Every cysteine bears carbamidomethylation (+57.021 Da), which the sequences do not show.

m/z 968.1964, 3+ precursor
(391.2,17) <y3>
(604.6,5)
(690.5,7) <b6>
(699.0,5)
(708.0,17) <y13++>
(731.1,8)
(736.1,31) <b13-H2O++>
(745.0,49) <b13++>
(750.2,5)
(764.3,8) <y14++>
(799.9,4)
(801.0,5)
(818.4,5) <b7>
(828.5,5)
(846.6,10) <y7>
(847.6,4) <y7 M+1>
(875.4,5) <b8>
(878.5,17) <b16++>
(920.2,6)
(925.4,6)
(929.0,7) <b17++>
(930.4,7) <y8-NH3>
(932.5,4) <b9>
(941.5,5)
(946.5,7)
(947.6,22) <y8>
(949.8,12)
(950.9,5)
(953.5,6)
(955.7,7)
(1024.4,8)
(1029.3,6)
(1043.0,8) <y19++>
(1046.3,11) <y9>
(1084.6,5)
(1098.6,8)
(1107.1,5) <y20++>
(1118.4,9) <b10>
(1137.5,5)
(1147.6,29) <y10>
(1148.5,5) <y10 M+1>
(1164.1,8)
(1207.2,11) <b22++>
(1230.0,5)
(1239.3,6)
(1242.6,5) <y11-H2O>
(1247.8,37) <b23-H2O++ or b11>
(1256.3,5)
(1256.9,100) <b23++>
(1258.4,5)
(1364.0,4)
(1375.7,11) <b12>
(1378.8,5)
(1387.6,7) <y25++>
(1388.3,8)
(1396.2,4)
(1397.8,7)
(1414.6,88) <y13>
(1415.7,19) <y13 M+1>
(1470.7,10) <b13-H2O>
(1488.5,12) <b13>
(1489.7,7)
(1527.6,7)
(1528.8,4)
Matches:
* KATEFIQGGWEKLPGLTVTNQNVPFK [confident]
Modifications: none
Bond coverage: 14 of 25
Source protein: Oligopeptide ABC transporter, substrate binding protein (oppA, F9UN51)
Protein positions: 403-428
Organism: Lactiplantibacillus plantarum

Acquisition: Organism of origin: Lactiplantibacillus plantarum WCFS1. Sample details: strain: WCFS1; material: culture supernatant proteins; medium: chemically defined medium; extract: TCA precipitation, SDS-PAGE gel slices; genotype: lgt deletion mutant; fraction: gel slice 5. The digest was prepared with trypsin. Data were collected with CID fragmentation on LTQ Orbitrap. Fragment masses are of low resolution, good to about 0.5 m/z.